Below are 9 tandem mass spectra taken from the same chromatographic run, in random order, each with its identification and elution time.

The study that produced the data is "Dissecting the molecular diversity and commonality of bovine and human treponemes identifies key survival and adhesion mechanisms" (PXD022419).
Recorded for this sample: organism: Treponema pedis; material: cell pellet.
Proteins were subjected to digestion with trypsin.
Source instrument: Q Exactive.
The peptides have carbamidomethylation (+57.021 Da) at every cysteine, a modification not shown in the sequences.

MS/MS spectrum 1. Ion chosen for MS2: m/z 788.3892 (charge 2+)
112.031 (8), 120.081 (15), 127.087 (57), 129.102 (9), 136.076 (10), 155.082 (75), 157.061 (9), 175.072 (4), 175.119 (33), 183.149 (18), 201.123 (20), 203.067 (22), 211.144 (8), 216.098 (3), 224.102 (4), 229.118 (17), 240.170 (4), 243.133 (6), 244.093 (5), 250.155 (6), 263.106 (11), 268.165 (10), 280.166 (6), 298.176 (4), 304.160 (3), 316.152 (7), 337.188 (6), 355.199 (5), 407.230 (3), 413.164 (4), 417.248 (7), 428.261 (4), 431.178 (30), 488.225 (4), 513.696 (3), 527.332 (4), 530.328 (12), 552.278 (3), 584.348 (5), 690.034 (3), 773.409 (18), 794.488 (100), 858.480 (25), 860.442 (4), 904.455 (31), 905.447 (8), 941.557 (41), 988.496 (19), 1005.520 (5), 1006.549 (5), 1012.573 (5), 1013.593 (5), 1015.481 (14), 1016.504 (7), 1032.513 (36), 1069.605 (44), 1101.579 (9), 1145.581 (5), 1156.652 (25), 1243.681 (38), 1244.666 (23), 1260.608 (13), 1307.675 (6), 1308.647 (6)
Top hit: SDLDIQMNEILER
Match confidence: 0.99
Fragment ions: a2 = 175.072; y1 = 175.119; b2 = 203.067; y2 = 304.160; b3 = 316.152; b4-H2O = 413.164; y3 = 417.248; b4 = 431.178; y4 = 530.328; y6 = 773.409; y7 = 904.455; y8-NH3 = 1015.481; y8 = 1032.513; y9 = 1145.581; y10 = 1260.608
RT: 57.6 min

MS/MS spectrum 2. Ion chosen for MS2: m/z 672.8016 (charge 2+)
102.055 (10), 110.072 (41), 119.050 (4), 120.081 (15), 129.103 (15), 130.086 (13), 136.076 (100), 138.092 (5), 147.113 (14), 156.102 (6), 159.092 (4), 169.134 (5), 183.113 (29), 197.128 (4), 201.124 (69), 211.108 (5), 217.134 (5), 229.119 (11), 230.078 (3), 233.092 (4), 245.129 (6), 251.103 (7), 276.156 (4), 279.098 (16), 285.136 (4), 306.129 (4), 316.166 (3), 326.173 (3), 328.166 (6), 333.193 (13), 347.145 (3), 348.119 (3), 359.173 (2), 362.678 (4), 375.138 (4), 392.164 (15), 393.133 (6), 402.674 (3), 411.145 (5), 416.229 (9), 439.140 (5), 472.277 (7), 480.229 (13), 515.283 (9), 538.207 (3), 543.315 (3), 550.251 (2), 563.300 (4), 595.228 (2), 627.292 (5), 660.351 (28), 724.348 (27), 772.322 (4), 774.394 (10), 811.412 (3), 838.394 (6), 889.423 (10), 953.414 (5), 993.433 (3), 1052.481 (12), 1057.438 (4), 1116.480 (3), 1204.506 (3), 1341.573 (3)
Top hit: EVYDNPFM[Oxidation]WK
Match confidence: 0.99
Fragment ions: a1 = 102.055; imm. F = 120.081; y1-H2O = 129.103; y1-NH3 = 130.086; imm. Y = 136.076; y1 = 147.113; imm. W = 159.092; a2 = 201.124; b2-H2O = 211.108; PF-CO internal = 217.134; b2 = 229.119; DN internal = 230.078; PF internal = 245.129; YD-CO internal = 251.103; YD internal = 279.098; y2-NH3 = 316.166; y2 = 333.193; NPF internal = 359.173; y5^2 = 362.678; PFM[Oxidation] internal = 392.164; y3-CH4SO = 416.229; y3 = 480.229; y4-CH4SO = 563.300; y4 = 627.292; y5-CH4SO = 660.351; y5 = 724.348; y6-CH4SO = 774.394; y6 = 838.394; y7-CH4SO = 889.423; y7 = 953.414; y8-CH4SO = 1052.481; y8 = 1116.480
RT: 53.1 min

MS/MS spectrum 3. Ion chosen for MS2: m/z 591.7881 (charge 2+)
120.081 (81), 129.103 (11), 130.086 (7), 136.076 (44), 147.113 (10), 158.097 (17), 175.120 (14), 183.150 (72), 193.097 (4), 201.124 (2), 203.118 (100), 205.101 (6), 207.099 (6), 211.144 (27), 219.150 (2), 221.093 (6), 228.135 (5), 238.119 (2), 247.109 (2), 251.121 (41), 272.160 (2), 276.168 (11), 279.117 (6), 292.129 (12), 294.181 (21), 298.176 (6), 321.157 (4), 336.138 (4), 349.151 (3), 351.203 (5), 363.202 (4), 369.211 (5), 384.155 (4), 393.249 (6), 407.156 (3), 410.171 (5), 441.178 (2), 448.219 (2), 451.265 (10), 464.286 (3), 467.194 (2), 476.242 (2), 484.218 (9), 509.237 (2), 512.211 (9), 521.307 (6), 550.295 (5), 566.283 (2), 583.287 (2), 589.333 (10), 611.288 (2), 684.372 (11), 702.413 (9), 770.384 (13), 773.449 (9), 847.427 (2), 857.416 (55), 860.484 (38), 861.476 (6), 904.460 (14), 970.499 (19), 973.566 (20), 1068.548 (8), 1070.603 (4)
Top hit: FMGYYGAVFK
Match confidence: 0.99
Fragment ions: imm. F = 120.081; y1-H2O = 129.103; y1-NH3 = 130.086; imm. Y = 136.076; y1 = 147.113; GAV internal = 228.135; a2 = 251.121; b2 = 279.117; YGA internal = 292.129; y2 = 294.181; b3 = 336.138; GYY internal = 384.155; y3 = 393.249; GYYG internal = 441.178; y4 = 464.286; y5 = 521.307; y6 = 684.372; y7 = 847.427; y8 = 904.460
Probably mixed in: IPLSAIIAETR [z=2] - y1 = 175.120; b2 = 211.144; y2 = 276.168; y5 = 589.333; y6 = 702.413; y7 = 773.449; y8 = 860.484; y9 = 973.566
RT: 53.6 min

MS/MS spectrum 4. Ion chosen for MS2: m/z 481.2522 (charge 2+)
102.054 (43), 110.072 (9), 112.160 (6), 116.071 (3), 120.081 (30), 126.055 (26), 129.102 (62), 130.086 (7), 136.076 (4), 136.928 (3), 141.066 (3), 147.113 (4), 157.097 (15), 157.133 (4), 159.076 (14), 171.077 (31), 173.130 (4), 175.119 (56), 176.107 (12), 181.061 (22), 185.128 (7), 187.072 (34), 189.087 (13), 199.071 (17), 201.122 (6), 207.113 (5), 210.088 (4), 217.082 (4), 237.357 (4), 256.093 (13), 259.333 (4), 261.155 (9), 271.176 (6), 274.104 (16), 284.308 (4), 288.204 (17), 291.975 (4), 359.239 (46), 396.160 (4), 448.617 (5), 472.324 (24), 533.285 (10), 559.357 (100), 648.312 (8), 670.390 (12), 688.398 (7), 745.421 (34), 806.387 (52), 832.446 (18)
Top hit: ESGESLALR
Match confidence: 0.99
Fragment ions: a1 = 102.054; LA-CO internal = 157.133; GE-CO internal = 159.076; SL-CO internal = 173.130; y1 = 175.119; LA internal = 185.128; GE internal = 187.072; a2 = 189.087; b2-H2O = 199.071; SL internal = 201.122; b2 = 217.082; b3-H2O = 256.093; y2-NH3 = 271.176; b3 = 274.104; y2 = 288.204; y3 = 359.239; y4 = 472.324; y5 = 559.357; y6-H2O = 670.390; y6 = 688.398; y7 = 745.421; y8 = 832.446
RT: 27.8 min

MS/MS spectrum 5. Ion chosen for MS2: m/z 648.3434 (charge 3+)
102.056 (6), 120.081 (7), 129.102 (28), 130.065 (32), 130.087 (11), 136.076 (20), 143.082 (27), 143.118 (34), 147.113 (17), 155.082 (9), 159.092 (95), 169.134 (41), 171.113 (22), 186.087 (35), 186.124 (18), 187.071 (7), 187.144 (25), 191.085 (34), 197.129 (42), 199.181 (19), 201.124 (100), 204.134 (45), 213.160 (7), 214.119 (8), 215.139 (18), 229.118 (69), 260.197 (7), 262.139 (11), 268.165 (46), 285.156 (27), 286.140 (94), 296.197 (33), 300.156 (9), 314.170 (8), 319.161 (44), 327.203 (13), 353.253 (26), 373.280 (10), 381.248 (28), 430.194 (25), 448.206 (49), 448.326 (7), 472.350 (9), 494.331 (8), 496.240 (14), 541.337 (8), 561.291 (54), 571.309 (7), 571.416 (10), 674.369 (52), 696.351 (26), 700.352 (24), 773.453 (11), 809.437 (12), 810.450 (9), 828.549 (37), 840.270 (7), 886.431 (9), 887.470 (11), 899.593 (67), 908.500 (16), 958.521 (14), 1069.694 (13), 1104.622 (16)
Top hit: ITGEVAEWVANVLIEDGK
Match confidence: 0.99
Fragment ions: imm. E = 102.056; y1-H2O = 129.102; y1-NH3 = 130.087; y1 = 147.113; imm. W = 159.092; y2-H2O = 186.124; a2 = 187.144; b2-H2O = 197.129; y2 = 204.134; b2 = 215.139; VAN internal = 285.156; GEV internal = 286.140; EVA internal = 300.156; y3 = 319.161; NVL internal = 327.203; y4-H2O = 430.194; y4 = 448.206; y5 = 561.291; b6 = 571.309; y6 = 674.369; b7 = 700.352; b8 = 886.431; y9 = 958.521
RT: 75.6 min

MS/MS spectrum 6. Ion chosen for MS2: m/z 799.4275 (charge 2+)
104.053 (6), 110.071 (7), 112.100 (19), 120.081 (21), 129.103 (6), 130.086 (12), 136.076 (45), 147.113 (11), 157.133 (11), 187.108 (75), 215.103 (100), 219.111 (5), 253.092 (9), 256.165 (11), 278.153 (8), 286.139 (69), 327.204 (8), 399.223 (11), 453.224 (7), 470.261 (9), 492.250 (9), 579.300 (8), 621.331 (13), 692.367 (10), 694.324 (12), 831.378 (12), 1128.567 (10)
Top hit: DVAIAAILHDIGMMK
Match confidence: 0.99
Fragment ions: imm. M = 104.053; imm. H = 110.071; y1-H2O = 129.103; y1-NH3 = 130.086; y1 = 147.113; a2 = 187.108; b2 = 215.103; HD internal = 253.092; AIA internal = 256.165; y2 = 278.153; b3 = 286.139; AIAA internal = 327.204; b4 = 399.223; b5 = 470.261; y5 = 579.300; y6 = 694.324; y7 = 831.378
RT: 73.9 min

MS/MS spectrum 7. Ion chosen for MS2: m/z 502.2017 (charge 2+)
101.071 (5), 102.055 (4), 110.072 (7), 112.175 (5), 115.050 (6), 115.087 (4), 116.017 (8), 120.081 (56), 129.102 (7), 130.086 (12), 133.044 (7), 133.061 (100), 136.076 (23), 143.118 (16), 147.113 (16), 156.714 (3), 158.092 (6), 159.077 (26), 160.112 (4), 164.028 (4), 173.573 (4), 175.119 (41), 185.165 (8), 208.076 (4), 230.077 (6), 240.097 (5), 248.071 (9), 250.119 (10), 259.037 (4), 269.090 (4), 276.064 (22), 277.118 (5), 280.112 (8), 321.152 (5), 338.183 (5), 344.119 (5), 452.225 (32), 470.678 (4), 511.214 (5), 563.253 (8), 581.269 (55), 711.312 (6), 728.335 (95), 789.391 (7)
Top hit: DCFENYR
Match confidence: 0.99
Fragment ions: imm. E = 102.055; imm. F = 120.081; imm. C(cam) = 133.044; imm. Y = 136.076; y1-NH3 = 158.092; y1 = 175.119; a2 = 248.071; b2 = 276.064; FE internal = 277.118; y2-NH3 = 321.152; y2 = 338.183; y3 = 452.225; y4-H2O = 563.253; y4 = 581.269; y5-NH3 = 711.312; y5 = 728.335
RT: 29.8 min

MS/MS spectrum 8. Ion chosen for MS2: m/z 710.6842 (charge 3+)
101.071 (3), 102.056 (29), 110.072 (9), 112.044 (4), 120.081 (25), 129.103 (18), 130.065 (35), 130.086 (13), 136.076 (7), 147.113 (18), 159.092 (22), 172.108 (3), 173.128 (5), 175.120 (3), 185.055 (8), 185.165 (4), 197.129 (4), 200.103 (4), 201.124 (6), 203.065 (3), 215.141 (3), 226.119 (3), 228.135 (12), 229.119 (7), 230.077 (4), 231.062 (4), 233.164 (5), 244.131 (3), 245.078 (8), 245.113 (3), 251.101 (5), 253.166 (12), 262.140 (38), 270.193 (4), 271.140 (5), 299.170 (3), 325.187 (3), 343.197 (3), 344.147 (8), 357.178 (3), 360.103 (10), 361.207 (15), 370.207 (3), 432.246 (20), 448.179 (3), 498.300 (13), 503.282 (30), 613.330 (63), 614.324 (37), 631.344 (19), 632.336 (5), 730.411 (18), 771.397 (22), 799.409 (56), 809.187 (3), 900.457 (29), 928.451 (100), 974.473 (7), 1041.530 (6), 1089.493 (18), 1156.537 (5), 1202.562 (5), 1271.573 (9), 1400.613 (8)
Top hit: IRIDDWELDDEVQAAVDK
Match confidence: 0.99
Fragment ions: imm. Q = 101.071; imm. E = 102.056; y1-H2O = 129.103; y1-NH3 = 130.086; y1 = 147.113; imm. W = 159.092; QA-CO internal = 172.108; QA internal = 200.103; ID-CO internal = 201.124; DD-CO internal = 203.065; VQ internal = 228.135; ID internal = 229.119; DD internal = 231.062; y2-H2O = 244.131; DE internal = 245.078; y2-NH3 = 245.113; b2-NH3 = 253.166; y2 = 262.140; b2 = 270.193; QAA internal = 271.140; VQA internal = 299.170; y3-H2O = 343.197; IDD internal = 344.147; EVQ internal = 357.178; DDE internal = 360.103; y3 = 361.207; VQAA internal = 370.207; y4 = 432.246; b4 = 498.300; y5 = 503.282; b5 = 613.330; y6-NH3 = 614.324; y6 = 631.344; y7 = 730.411; b6 = 799.409; a7 = 900.457; b7 = 928.451; y9 = 974.473; b8 = 1041.530; y10 = 1089.493; b10 = 1271.573; b11 = 1400.613
RT: 57.2 min

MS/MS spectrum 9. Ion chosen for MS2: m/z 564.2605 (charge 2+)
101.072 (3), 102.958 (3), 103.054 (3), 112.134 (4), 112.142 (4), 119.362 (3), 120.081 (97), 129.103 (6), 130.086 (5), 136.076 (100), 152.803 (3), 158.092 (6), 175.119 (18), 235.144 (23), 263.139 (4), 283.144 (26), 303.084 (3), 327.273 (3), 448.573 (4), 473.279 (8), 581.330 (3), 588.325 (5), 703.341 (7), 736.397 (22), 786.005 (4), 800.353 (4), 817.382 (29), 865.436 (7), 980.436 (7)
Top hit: FYNDDNALR
Match confidence: 0.99
Fragment ions: imm. F = 120.081; imm. Y = 136.076; y1-NH3 = 158.092; y1 = 175.119; a2 = 283.144; y4 = 473.279; y6 = 703.341; y7-NH3 = 800.353; y7 = 817.382; y8 = 980.436
RT: 31.2 min